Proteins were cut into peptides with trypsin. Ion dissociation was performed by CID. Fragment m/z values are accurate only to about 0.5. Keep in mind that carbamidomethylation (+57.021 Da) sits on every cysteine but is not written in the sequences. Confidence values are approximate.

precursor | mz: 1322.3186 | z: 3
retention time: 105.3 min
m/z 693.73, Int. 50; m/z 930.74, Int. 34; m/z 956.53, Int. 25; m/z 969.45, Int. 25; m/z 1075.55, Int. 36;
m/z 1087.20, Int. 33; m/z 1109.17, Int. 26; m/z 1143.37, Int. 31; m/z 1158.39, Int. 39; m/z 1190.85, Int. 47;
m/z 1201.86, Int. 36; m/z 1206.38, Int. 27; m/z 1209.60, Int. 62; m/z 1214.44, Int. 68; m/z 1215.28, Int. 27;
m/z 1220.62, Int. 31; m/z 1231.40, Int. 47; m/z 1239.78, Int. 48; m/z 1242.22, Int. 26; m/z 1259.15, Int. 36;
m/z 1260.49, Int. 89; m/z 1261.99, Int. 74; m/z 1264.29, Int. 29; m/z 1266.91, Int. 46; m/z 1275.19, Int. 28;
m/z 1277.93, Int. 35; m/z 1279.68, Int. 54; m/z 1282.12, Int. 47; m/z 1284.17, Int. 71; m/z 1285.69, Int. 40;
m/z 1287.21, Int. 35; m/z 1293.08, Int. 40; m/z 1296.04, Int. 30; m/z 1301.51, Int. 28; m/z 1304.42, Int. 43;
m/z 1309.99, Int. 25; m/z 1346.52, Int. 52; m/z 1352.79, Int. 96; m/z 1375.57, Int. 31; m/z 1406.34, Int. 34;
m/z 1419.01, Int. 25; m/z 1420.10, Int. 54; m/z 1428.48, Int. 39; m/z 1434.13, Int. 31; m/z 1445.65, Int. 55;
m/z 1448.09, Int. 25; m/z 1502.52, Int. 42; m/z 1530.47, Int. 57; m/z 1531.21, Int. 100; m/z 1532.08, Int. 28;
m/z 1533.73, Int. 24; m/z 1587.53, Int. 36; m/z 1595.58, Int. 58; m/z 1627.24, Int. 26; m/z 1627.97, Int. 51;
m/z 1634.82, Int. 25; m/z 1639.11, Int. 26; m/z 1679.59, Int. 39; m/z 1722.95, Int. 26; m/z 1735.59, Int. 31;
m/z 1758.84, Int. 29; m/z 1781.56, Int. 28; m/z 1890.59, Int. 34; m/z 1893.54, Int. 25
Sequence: NAPVLLALLGIWYINCYGCETHALLPYDQYMHR (90%)
Modified residues: only the fixed ones; Chemical formula: C182H270N46O48S3; Error: +1.9 ppm; Order not shown by the fragments: N1-A2, P3-L6, A7-L8, L9-G10, Y13-I14, N15-H32
Annotation: {"b11": 1075.55, "y19++": 1214.44, "b32+++": 1264.29, "y21++": 1352.79, "y22++": 1445.65, "y23++": 1502.52, "y25++": 1587.53, "y26-H2O++ or b15-NH3": 1634.82, "y27++": 1679.59, "y31++": 1890.59}